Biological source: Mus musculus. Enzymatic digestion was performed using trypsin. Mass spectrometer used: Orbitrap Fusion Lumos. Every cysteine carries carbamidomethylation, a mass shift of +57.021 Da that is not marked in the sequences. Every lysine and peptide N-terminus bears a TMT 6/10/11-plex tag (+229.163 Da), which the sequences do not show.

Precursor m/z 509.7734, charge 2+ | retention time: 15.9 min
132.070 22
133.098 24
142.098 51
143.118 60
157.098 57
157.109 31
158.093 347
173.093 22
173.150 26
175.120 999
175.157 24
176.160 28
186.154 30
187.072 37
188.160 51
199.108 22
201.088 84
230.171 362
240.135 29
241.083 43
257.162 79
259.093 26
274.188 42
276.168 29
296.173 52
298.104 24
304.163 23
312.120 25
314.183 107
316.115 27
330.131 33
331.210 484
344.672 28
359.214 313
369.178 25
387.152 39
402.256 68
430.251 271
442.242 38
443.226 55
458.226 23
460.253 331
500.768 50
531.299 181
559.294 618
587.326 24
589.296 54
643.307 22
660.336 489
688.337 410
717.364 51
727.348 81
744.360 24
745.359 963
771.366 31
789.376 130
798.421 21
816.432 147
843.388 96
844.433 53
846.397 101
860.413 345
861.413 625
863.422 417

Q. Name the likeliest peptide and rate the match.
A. EAEEGVR, near certain, 99%

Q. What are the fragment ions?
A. 175.120 y1, 745.359 b5, 559.294 b3, 660.336 y6, 331.210 y3, 688.337 b4, 230.171 whole tag, 158.093 y1-17, 460.253 y4, 359.214 b1, 430.251 b2, 531.299 a3, 816.432 a6, 314.183 y3-17, 201.088 int(AE), 727.348 b5-18, 257.162 y2-17, 402.256 a2, 157.098 int(GV), 443.226 y4-17, 589.296 y5, 844.433 b6, 717.364 a5, 500.768 parent-18^2, 241.083 int(EE-18), 274.188 y2, 387.152 int(AEEG), 442.242 y4-18, 187.072 int(EG), 330.131 int(AEE), 157.109 y1-18, 316.115 int(EEG), 259.093 int(EE), 312.120 int(AEE-18), 298.104 int(EEG-18), 643.307 y6-17, 173.093 int(AE-28)